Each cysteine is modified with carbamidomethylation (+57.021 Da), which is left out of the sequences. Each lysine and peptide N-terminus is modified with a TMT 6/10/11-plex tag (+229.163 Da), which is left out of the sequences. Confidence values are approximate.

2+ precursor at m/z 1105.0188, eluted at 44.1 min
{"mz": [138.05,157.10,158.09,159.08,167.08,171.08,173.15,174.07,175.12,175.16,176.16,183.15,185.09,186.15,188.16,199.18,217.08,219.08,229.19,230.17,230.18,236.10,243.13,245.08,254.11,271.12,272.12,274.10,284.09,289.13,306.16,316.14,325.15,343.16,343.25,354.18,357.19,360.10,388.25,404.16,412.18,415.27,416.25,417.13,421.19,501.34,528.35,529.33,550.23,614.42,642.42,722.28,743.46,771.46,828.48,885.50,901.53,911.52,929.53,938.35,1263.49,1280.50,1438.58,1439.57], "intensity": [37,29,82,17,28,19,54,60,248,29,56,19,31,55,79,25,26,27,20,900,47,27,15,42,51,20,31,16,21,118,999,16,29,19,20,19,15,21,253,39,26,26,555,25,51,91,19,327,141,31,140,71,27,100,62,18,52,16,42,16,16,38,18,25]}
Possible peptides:
  WLLEGTPSSASEGDEDMR | 0.99
Chemical formula: C90[13C]4H146N23[15N]O35S
Calculated monoisotopic mass: 2208.0208 Da
Error: +1.0 ppm
Explained intensity: 86%
Cleavages seen: 12 of 17
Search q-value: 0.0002
Protein's organism: Rattus norvegicus
Neutral mass: 2208.023 Da
Order taken from the database: P7-A10, S11-E12, G13-D14
Ions assigned: 175.12 (y1); 306.16 (y2); 421.19 (y3); 550.23 (y4); 722.28 (y6); 938.35 (y8); 1280.50 (y12); 1438.58 (y14); 416.25 (b1); 529.33 (b2); 642.42 (b3); 771.46 (b4); 828.48 (b5); 929.53 (b6); 158.09 (y1-17); 289.13 (y2-17); 404.16 (y3-17); 1263.49 (y12-17); 911.52 (b6-18); 388.25 (a1); 501.34 (a2); 614.42 (a3); 743.46 (a4); 901.53 (a6); 157.10 (PS-28 internal); 159.08 (GT internal); 167.08 (PS-18 internal); 185.09 (PS internal); 217.08 (SE internal); 243.13 (LE internal); 245.08 (DE internal); 254.11 (PSS-18 internal); 272.12 (PSS internal); 274.10 (SEG internal); 343.16 (GTPS internal); 360.10 (DED internal); 417.13 (GDED internal); 230.17 (whole tag); 1439.57 (y14 isotope)

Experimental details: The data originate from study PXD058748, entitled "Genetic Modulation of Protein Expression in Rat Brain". Source species: Rattus norvegicus. Peptides were generated by digestion with trypsin. Instrument: Orbitrap Fusion (fragmentation by HCD).